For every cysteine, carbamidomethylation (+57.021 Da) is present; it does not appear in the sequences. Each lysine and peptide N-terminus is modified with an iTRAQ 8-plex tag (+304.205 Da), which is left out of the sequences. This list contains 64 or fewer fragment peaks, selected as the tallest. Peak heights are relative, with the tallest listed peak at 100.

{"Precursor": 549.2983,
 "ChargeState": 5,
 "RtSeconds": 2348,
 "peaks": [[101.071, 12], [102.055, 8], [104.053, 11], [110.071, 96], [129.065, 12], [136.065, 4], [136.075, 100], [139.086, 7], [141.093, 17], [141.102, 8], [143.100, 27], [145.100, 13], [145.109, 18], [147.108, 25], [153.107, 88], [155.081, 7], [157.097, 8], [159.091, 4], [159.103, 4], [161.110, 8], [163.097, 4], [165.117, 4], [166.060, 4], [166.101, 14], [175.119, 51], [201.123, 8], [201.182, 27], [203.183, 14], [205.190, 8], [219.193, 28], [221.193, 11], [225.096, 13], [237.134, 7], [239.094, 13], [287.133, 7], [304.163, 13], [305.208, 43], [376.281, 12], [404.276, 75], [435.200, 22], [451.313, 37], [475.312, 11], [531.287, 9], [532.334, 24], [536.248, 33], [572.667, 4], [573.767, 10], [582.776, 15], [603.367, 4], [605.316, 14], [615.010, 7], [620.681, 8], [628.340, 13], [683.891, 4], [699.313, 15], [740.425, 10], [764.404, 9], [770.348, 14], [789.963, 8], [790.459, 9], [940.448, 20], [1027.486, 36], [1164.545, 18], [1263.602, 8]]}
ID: VAGASEKDIVHSGLAYTMER - high
Mods: only the fixed ones
Theoretical neutral mass: 2741.4632 Da
Species: Ctenopharyngodon idella
Neutral mass: 2741.455 Da
Peak identities: 136.08 (imm Y) | 110.07 (imm H) | 404.28 (b1) | 175.12 (y1) | 1027.49 (y9) | 536.25 (y4) | 532.33 (b3) | 435.20 (y3) | 940.45 (y8) | 1164.55 (y10) | 582.78 (y10^2) | 699.31 (y5) | 770.35 (y6) | 225.10 (int(HS)) | 304.16 (y2) | 101.07 (int(AG-28)) | 129.07 (int(AG)) | 376.28 (a1) | 104.05 (imm M) | 475.31 (b2) | 573.77 (y10-18^2) | 740.43 (b9^2) | 764.40 (int(SEKD)) | 790.46 (int(EKDI)) | 1263.60 (y11) | 620.68 (b13^3) | 102.06 (imm E) | 789.96 (b10^2) | 237.13 (int(VH)) | 287.13 (y2-17) | 683.89 (b8^2) | 603.37 (b4) | 572.67 (b11^3)

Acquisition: Proteolytic enzyme: trypsin. Instrument of acquisition: Q Exactive.